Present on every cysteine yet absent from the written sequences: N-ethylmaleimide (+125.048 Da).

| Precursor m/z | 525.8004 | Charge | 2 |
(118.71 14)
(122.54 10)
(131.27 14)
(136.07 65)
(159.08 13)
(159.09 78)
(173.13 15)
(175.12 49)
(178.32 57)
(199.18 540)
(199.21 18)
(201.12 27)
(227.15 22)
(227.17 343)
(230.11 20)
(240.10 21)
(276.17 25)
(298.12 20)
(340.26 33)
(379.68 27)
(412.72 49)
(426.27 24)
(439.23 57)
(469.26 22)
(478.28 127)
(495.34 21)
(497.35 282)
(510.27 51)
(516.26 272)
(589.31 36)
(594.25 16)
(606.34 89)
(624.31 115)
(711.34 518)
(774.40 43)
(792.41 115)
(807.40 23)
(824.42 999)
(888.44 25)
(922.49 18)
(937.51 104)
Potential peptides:
- LLLSNAYTR (confident)
Molecular formula: C47H79N13O14
Error: -0.7 ppm
Bond coverage: 8 of 8
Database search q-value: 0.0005
Residues whose order the peaks leave open: none
Annotated peaks:
136.07  Imm-Y
173.13  internal-LS-CO
175.12  y1
199.18  a2
201.12  internal-LS
227.17  b2
276.17  y2
340.26  b3
412.72  y7²⁺
439.23  y3
469.26  y8²⁺
510.27  y4
624.31  y5
711.34  y6
807.40  y7-NH3
824.42  y7
937.51  y8

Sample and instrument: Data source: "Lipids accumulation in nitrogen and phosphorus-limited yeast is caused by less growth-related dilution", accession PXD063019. The study's record names Yarrowia lipolytica and Rhodotorula toruloides. Conditions of this sample: strain: IFO0880; material: cells; method: label-free data-dependent acquisition, Orbitrap Fusion Lumos. The digest was prepared with trypsin. Spectra were acquired by HCD fragmentation.